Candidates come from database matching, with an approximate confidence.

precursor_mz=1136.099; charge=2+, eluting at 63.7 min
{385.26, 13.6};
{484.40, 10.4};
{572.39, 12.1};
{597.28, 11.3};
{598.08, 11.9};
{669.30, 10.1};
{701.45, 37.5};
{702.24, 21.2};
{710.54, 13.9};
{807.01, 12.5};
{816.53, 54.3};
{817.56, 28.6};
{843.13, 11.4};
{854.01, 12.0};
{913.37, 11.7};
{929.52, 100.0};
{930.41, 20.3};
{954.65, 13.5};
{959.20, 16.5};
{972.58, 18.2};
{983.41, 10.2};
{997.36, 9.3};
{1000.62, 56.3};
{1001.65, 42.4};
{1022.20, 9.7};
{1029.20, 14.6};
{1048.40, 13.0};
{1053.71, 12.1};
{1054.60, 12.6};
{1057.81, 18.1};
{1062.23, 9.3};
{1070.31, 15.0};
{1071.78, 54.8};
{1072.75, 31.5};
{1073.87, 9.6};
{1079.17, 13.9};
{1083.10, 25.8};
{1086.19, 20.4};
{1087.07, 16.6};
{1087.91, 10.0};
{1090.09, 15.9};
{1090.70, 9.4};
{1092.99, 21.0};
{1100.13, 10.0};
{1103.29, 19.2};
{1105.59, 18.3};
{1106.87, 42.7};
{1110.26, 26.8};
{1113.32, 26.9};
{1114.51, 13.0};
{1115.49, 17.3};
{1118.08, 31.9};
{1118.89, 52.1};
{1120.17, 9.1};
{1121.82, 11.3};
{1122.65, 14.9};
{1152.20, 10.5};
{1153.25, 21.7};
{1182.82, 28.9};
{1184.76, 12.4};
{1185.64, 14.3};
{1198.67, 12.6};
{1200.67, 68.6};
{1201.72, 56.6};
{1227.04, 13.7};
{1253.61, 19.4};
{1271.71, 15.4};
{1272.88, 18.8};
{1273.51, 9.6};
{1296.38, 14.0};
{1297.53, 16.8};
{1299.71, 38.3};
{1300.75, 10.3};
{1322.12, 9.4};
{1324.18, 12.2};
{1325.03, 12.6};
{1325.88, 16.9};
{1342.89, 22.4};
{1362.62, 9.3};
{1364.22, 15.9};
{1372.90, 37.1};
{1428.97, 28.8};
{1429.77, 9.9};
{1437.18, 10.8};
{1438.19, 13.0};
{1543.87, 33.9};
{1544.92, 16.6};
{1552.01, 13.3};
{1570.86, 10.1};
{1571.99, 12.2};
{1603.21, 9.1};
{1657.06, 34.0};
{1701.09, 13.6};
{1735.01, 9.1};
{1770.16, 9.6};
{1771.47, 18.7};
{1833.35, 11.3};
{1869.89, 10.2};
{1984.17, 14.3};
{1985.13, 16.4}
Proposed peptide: SAPFVILDEVEAALDEANVIR
Confidence in the match: 0.99
PTMs: none; Chemical formula: C101H163N25O34; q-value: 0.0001; Neutral mass: 2270.183 Da
Fragment assignments:
929.52	y8
1200.67	y11 or b11
1000.62	y9
1071.78	y10
816.53	y7
1001.65	y9 isotope
1299.71	y12
701.45	y6
1657.06	y15
1543.87	y14
1072.75	y10 isotope
1182.82	b11-H2O or y11-H2O
1428.97	y13
817.56	y7 isotope
1342.89	b13
930.41	y8 isotope
972.58	b9
1544.92	y14 isotope
1985.13	b19 isotope
1271.71	b12
1984.17	b19
710.54	b7-H2O
385.26	b4-H2O
954.65	b9-H2O
1571.99	b15 isotope
1053.71	b10-H2O or y10-H2O
572.39	y5
484.40	b5-H2O or y4-NH3
1300.75	y12 isotope
1570.86	b15
1429.77	y13 isotope
1770.16	y16

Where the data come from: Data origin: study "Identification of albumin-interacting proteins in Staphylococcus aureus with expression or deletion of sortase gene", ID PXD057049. Origin (species): Staphylococcus aureus. The sample: genotype: wild type; treatment: albumin bait; extract: albumin pull-down. Peptides were generated by digestion with trypsin. These are CID spectra acquired on LTQ Orbitrap Elite. Expect fragment mass errors of up to 0.5 m/z.